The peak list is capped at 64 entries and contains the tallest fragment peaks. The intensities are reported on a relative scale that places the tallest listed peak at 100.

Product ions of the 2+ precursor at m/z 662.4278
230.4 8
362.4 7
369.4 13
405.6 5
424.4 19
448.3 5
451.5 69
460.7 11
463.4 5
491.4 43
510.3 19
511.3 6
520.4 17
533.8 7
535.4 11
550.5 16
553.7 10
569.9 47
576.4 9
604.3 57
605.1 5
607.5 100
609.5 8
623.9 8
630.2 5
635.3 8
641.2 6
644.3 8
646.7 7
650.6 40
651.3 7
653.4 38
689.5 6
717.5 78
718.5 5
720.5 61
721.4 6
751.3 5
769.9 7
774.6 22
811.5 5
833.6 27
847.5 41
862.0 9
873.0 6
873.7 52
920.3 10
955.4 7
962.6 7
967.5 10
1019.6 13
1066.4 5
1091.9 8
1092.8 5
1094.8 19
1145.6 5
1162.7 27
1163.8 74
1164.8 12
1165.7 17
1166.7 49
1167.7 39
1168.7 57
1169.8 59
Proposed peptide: (tmtpro)-GEIIGVK(tmtpro)
Chance of being right: 99%
Runners-up: none close
Modified residues: a TMTpro tag on the N-terminus and a TMTpro tag on K7
Chemical formula: C48[13C]14H108N10[15N]4O16
Explained intensity: 44%
Bonds covered: 6 of 6
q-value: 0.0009
Protein: Inorganic pyrophosphatase (PPA1, Q15181)
Location: 133-139
Neutral mass: 1322.841 Da
Residues whose order the peaks leave open: none
Peak annotations: 362.4 is b1, 451.5 is y1, 463.4 is a2, 491.4 is b2, 550.5 is y2, 576.4 is a3, 604.3 is b3, 607.5 is y3, 653.4 is precursor-18^2+, 689.5 is a4, 717.5 is b4, 718.5 is b4 isotope, 720.5 is y4, 721.4 is y4 isotope, 774.6 is b5, 833.6 is y5, 873.7 is b6, 962.6 is y6

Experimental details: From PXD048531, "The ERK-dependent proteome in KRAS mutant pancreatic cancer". Taxon: Homo sapiens. The peptides come from proteins digested with trypsin. Instrument: Orbitrap Fusion Lumos (fragmentation by CID). Fragment tolerance: 0.5 m/z.